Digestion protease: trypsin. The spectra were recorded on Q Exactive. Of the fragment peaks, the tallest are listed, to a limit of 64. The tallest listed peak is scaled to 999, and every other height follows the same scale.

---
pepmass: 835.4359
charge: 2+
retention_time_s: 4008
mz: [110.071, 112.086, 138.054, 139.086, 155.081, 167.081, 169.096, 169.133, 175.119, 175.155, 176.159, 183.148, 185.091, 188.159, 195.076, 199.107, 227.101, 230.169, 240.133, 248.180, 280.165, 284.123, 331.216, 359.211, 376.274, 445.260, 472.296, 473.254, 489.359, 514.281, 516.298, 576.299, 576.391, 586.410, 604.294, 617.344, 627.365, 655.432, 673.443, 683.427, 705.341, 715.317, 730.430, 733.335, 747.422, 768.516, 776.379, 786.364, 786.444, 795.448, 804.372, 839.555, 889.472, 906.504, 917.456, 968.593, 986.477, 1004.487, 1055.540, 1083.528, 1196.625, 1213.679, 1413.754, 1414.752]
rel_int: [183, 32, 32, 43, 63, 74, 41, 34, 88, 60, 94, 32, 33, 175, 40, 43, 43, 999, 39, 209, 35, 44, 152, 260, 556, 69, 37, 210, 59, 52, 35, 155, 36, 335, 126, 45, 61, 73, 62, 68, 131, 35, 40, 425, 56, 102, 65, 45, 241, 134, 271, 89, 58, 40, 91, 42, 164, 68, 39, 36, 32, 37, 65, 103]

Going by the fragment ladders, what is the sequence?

The uncharged mass of the precursor at m/z 835.4359 (2+) is 1668.857 Da.

Starting from water plus a proton (19.018), the y series reads from the C-terminus:
y1 376.274: +357.256 = K(+229.16)
y2 489.359: +113.085 = L/I
y3 586.410: +97.051 = P
How far from the last y ion to MH+? 1083.45 = a stretch that the mass alone does not identify

The b ladder begins at 1.007 (a proton) and is read from the N-terminus:
b1 359.211: +358.204 = E with the terminal +229.16
b2 473.254: +114.043 = N
b3 604.294: +131.040 = M
b4 733.335: +129.041 = E
b5 804.372: +71.037 = A
b6 917.456: +113.084 = L/I

b 917.456 plus y 586.410 differs from the neutral mass plus two protons by 167.01 = S(+79.97)

The peptide comes out as (+229.16)-ENMEAIS(+79.97)PLK(+229.16), calculated mass 1668.856 Da. Caveat: nothing in these steps tells L from I.

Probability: 0.99
Annotated peaks:
* 230.17 = tag ion
* 331.22 = a1
* 359.21 = b1
* 376.27 = y1
* 445.26 = a2
* 473.25 = b2
* 489.36 = y2
* 576.30 = a3
* 586.41 = y3
* 604.29 = b3
* 655.43 = y4-H3PO4
* 705.34 = a4
* 733.34 = b4
* 768.52 = y5-H3PO4
* 776.38 = a5
* 786.36 = b5-H2O
* 786.44 = p-H3PO4++
* 804.37 = b5
* 839.56 = y6-H3PO4
* 917.46 = b6
* 968.59 = y7-H3PO4
* 986.48 = b7-H3PO4
* 1083.53 = b8-H3PO4
* 1213.68 = y9-H3PO4